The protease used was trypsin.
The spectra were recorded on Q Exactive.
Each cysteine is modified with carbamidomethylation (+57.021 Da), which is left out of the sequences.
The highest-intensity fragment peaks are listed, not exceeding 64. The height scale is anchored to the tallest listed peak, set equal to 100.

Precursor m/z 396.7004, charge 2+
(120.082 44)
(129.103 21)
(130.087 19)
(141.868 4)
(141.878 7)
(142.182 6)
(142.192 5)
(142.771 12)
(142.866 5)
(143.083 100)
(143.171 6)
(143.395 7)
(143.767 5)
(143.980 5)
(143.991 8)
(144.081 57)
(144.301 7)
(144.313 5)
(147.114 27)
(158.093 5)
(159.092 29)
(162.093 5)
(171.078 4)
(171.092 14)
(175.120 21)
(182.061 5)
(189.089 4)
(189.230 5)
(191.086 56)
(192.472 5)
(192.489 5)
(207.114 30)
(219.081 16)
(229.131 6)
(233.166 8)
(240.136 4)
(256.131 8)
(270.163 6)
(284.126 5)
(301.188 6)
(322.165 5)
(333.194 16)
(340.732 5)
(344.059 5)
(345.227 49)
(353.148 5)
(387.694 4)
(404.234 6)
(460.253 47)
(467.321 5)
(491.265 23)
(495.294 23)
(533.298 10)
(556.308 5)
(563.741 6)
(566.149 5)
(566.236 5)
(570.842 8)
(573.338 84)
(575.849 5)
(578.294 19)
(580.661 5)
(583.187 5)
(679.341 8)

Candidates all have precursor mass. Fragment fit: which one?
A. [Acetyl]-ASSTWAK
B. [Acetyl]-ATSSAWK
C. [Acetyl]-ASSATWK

Answer: B

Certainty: high
Peak identities:
  129.103 y1-H2O
  130.087 y1-NH3
  147.114 y1
  159.092 imm(W)
  284.126 b3-H2O
  333.194 y2
  387.694 precursor-H2O(2+)
  404.234 y3
  491.265 y4
  578.294 y5
  679.341 y6